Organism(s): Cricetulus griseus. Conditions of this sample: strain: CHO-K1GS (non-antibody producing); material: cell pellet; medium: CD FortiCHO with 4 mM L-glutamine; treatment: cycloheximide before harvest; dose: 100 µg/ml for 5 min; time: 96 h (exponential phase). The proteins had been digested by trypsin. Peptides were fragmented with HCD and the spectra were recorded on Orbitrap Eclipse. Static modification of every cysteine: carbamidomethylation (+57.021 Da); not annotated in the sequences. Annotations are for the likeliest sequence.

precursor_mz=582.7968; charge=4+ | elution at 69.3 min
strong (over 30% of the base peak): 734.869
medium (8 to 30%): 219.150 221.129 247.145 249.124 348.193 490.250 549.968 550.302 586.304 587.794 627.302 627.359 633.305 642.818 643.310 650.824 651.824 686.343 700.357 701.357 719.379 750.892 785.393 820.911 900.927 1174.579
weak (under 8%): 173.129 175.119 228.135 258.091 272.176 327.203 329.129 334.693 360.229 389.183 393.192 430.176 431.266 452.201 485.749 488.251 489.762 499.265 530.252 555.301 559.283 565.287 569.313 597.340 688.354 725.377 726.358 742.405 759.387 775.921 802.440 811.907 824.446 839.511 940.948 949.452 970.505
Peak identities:
ion	m/z
y1+	175.119
a2+	219.150
b2+	247.145
internal PC	258.091
internal APC	329.129
b3+	360.229
internal PCAT	430.176
b4+	431.266
y12+++	490.250
y9++	586.304
y16+++	633.305
y10++	650.824
y11++	686.343
b6+	688.354
y12-NH3++	726.358
y12++	734.869
b7+	759.387
y13++	785.393
y14-H2O++	811.907
y14++	820.911
y15++	900.927
y16-NH3++	940.948
y16++	949.452
Peptide call: FVLAPCATPAEAFIQHDERR
Match probability: 99%
Modifications: only the fixed ones; Bond coverage: 11 of 19; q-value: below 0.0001; Neutral mass: 2327.158 Da